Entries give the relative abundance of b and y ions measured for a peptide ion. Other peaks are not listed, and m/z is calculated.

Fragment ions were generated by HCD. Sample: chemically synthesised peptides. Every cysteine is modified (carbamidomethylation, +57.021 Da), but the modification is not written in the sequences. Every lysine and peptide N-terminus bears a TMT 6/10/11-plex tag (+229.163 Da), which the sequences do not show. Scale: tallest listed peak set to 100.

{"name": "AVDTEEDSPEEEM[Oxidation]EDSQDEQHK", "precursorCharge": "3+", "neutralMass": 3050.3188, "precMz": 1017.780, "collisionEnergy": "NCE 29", "mz_values": [257.171, 301.207, 321.200, 376.276, 385.722, 400.276, 443.235, 507.264, 513.335, 515.303, 550.780, 608.294, 616.350, 641.393, 672.815, 745.393, 746.333, 770.436, 810.854, 874.436, 875.375, 885.463, 988.423, 989.462, 1013.521, 1031.939, 1076.495, 1089.453, 1100.553, 1153.974, 1215.580, 1269.019, 1302.590, 1338.532, 1344.623, 1376.067, 1431.632, 1491.658, 1560.675, 1620.701, 1707.710, 1836.753, 1951.780], "intensity_values": [10, 10, 3, 55, 9, 14, 10, 5, 47, 39, 43, 16, 10, 20, 12, 25, 9, 19, 9, 22, 10, 32, 24, 84, 12, 18, 100, 3, 27, 2, 27, 7, 26, 7, 19, 2, 23, 6, 16, 4, 2, 2, 5], "annotation": ["y2 2+", "b1", "y3 2+", "y1", "y4 2+", "b2", "y5 2+", "y6 2+", "y2", "b3", "y7 2+", "y8 2+", "b4", "y3", "y9 2+", "b5", "y10 2+", "y4", "y11 2+", "b6", "y12 2+", "y5", "y14 2+", "b7", "y6", "y15 2+", "b8", "y16 2+", "y7", "y17 2+", "y8", "y19 2+", "b10", "b21 2+", "y9", "y21 2+", "b11", "y10", "b12", "y11", "b13", "b14", "b15"]}

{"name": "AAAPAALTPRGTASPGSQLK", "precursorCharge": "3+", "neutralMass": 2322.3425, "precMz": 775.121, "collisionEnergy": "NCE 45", "mz_values": [301.207, 372.244, 376.276, 429.766, 443.282, 489.360, 540.334, 611.371, 617.418, 682.409, 704.450, 714.412, 733.420, 761.472, 764.936, 795.493, 856.996, 858.525, 892.515, 896.540, 918.002, 941.041, 945.557, 974.544, 976.560, 1012.078, 1016.594, 1117.641, 1174.663, 1427.817, 1619.907, 1706.939, 1881.076], "intensity_values": [76, 100, 45, 3, 82, 19, 5, 41, 7, 51, 7, 3, 3, 8, 1, 17, 1, 31, 1, 13, 2, 4, 9, 1, 1, 1, 5, 2, 6, 2, 2, 2, 1], "annotation": ["b1", "b2", "y1", "y6 2+", "b3", "y2", "b4", "b5", "y3", "b6", "y4", "y12 2+", "b14 2+", "y5", "y13 2+", "b7", "y15 2+", "y6", "y16 2+", "b8", "b18 2+", "y17 2+", "y7", "b19 2+", "y18 2+", "y19 2+", "y8", "y9", "y10", "y12", "b16", "b17", "y17"]}

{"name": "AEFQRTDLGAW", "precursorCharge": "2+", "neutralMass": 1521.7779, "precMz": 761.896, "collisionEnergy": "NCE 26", "mz_values": [205.097, 276.134, 301.207, 430.250, 431.243, 481.766, 539.280, 595.822, 624.333, 659.851, 705.377, 946.474, 1093.542, 1222.585, 1247.658, 1318.695], "intensity_values": [11, 5, 8, 13, 5, 5, 100, 16, 17, 69, 5, 7, 18, 11, 4, 7], "annotation": ["y1", "y2", "b1", "b2", "b5 2+", "b6 2+", "b7 2+", "b8 2+", "b9 2+", "b10 2+", "b4", "y8", "y9", "y10", "b9", "b10"]}

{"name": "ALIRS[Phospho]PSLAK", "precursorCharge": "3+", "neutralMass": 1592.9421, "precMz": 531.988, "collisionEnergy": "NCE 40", "mz_values": [301.207, 342.242, 372.744, 376.276, 414.291, 425.741, 447.313, 474.267, 527.375, 560.397, 609.844, 647.429, 744.482], "intensity_values": [31, 94, 5, 84, 67, 59, 100, 2, 43, 41, 3, 23, 91], "annotation": ["b1", "b4 2+", "y5 2+", "y1", "b2", "b5 2+", "y2", "b6 2+", "b3", "y3", "b9 2+", "y4", "y5"]}

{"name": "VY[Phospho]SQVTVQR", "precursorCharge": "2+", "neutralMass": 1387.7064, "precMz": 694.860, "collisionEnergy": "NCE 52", "mz_values": [175.119, 303.178, 329.239, 402.246, 503.294, 572.268, 659.300, 730.421, 787.359, 886.427], "intensity_values": [100, 19, 76, 15, 12, 40, 25, 5, 34, 5], "annotation": ["y1", "y2", "b1", "y3", "y4", "b2", "b3", "y6", "b4", "b5"]}

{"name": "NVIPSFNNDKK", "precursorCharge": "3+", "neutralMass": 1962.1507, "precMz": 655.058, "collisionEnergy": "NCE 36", "mz_values": [344.213, 367.270, 376.276, 424.784, 443.282, 481.805, 538.827, 556.366, 612.361, 655.877, 704.403, 733.534, 740.450, 760.945, 794.448, 810.480, 848.561, 887.519, 962.604, 1001.562, 1076.646, 1115.605, 1223.715, 1230.632, 1310.747, 1407.800], "intensity_values": [46, 70, 19, 5, 90, 8, 7, 90, 8, 7, 100, 12, 8, 25, 4, 8, 4, 4, 4, 2, 6, 1, 2, 11, 3, 25], "annotation": ["b1", "y2 2+", "y1", "y3 2+", "b2", "y4 2+", "y5 2+", "b3", "y6 2+", "y7 2+", "y8 2+", "y2", "b5", "y9 2+", "b10 2+", "y10 2+", "y3", "b6", "y4", "b7", "y5", "b8", "y6", "b9", "y7", "y8"]}